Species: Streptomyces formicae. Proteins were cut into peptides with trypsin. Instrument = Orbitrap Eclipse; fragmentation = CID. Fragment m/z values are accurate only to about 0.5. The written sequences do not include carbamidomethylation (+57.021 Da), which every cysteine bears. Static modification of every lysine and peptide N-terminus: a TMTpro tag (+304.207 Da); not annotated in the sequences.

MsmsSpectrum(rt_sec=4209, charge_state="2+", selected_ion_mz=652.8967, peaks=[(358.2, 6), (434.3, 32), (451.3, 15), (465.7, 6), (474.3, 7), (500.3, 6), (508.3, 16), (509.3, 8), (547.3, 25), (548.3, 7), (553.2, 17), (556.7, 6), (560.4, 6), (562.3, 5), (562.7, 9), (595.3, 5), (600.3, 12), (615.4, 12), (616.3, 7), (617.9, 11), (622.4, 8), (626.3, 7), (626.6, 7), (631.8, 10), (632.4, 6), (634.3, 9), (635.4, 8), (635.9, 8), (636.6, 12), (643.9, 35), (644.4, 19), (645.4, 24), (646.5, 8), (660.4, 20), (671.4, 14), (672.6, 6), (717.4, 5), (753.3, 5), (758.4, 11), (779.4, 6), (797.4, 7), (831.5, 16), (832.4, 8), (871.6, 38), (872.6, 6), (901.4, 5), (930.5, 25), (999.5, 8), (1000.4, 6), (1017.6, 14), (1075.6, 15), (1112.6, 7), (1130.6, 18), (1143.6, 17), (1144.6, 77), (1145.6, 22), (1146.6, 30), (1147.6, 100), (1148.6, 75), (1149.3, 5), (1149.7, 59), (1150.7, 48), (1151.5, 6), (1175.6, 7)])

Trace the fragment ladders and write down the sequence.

Precursor m/z 652.8967 at 2+ works out to 1303.779 Da neutral mass.

We read the y series from the C-terminus, starting from water plus a proton (19.018):
y? 474.3: +455.3 = an unresolved gap
y? 645.4: +171.1 = a mass that would fit G + N
y? 758.4: +113.0 = L/I
y? 871.6: +113.2 = L/I
Whole peptide (MH+) minus the last y ion: 433.2 = E with the terminal +304.21

b series (read from the N-terminus; start 1.007, a proton):
b1 434.3: +433.3 = E with the terminal +304.21
b2 547.3: +113.0 = L/I
b3 660.4: +113.1 = L/I
b4 717.4: +57.0 = G
b5 831.5: +114.1 = N
b6 930.5: +99.0 = V
b7 1017.6: +87.1 = S
b8 1130.6: +113.0 = L/I
MH+ less water exceeds the last b ion by 156.2, corresponding to R

Result: ELIGNVSLR, 1303.778 Da (calculated). The masses do not tell L from I, so that choice is not read from the ladders.

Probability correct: 99%
Peaks accounted for:
  358.2 y3-17
  434.3 b1
  474.3 y4
  547.3 b2
  548.3 b2 13C
  632.4 a3
  643.9 p-18^2
  645.4 y6
  646.5 y6 13C
  660.4 b3
  717.4 b4
  758.4 y7
  831.5 b5
  832.4 b5 13C
  871.6 y8
  872.6 y8 13C
  930.5 b6
  999.5 b7-18
  1000.4 b7-18 13C
  1017.6 b7
  1112.6 b8-18
  1130.6 b8